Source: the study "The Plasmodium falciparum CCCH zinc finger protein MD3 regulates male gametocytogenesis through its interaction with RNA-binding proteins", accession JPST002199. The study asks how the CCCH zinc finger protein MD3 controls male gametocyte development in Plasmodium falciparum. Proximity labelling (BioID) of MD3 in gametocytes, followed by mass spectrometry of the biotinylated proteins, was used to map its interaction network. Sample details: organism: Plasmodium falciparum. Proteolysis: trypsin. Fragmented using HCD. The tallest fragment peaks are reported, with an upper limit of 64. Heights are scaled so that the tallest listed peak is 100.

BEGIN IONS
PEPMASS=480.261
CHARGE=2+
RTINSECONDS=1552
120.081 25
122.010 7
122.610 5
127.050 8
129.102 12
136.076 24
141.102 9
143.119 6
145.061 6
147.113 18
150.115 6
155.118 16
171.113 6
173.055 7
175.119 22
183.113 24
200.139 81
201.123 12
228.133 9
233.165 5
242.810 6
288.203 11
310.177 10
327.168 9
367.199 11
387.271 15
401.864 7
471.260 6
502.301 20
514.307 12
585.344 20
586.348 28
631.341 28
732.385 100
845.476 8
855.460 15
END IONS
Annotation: y6 at 732.385, a2 at 200.139, y5 at 631.341, y1 at 175.119, y4 at 502.301, y3 at 387.271, y2 at 288.203, b2 at 228.133, y7 at 845.476, precursor-H2O^2 at 471.260
Putative peptide: NLTEDVIR, 99%
Modified residues: none
Calculated monoisotopic mass: 958.5084 Da
Matched intensity: 49%
Bond coverage: 7 of 7
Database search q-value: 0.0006